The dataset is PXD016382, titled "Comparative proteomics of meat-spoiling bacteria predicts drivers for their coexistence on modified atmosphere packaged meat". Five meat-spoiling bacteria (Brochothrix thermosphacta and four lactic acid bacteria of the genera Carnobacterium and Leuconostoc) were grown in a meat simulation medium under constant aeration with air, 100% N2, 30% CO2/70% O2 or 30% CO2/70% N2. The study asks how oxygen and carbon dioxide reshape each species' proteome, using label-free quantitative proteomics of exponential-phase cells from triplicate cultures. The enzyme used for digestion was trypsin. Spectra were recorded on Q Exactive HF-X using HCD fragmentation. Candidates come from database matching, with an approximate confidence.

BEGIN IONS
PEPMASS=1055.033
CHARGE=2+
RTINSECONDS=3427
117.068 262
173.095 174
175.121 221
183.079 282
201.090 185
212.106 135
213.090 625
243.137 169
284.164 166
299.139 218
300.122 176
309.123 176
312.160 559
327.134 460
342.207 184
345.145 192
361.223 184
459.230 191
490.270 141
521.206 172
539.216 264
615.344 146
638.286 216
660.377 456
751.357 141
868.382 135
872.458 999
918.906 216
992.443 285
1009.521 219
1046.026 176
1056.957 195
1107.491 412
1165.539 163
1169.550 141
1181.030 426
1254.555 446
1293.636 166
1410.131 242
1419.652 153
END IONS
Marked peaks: 342.207 = b3+ | 1046.026 = prec-H2O++ | 243.137 = b2+ | 1293.636 = y12+ | 1165.539 = y11+ | 751.357 = y7+
Leading candidate: EIVMETIKDLADSSEEATK
How sure: 0.90
Elemental formula: C88H149N21O36S
Calculated mass: 2108.0195 Da
Bond coverage: 5 of 18
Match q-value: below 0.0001
Taxon: Carnobacterium divergens
Neutral mass: 2108.051 Da
Stretches of unproven order: E1-I2, M4-I7, D9-D12, S13-K19